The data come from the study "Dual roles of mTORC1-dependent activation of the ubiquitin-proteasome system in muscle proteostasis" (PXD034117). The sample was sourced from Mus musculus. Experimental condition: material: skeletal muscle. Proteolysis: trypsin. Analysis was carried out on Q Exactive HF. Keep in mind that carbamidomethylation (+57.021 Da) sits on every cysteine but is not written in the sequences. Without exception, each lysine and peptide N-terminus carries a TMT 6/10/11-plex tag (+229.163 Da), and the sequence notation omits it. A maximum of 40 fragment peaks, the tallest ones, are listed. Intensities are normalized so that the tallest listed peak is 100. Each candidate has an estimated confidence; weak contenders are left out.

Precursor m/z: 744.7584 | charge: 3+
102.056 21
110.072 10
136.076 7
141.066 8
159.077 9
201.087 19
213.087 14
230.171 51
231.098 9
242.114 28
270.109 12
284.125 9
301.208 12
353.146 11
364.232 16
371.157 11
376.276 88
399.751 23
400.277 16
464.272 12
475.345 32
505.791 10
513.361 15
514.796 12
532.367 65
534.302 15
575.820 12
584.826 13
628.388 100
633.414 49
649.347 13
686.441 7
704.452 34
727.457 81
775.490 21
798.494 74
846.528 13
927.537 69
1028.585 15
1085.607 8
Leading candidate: AVLDVAETGTEAAAATGVK, probability 99%
PTMs: only the fixed ones
Chemical formula: C91[13C]8H168N22[15N]2O33
Precursor error: +5.3 ppm
Fragment ions:
- imm. E, 102.056
- int TG-H2O, 141.066
- int TG, 159.077
- int AE, 201.087
- int ET-H2O, 213.087
- tag ion, 230.171
- int ET, 231.098
- b1, 301.208
- y1, 376.276
- b2, 400.277
- y2, 475.345
- b3, 513.361
- y9-H2O^2+, 514.796
- y3, 532.367
- b4, 628.388
- y4, 633.414
- y5-H2O, 686.441
- y5, 704.452
- b5, 727.457
- y6, 775.490
- b6, 798.494
- y7, 846.528
- b7, 927.537
- b8, 1028.585
- b9, 1085.607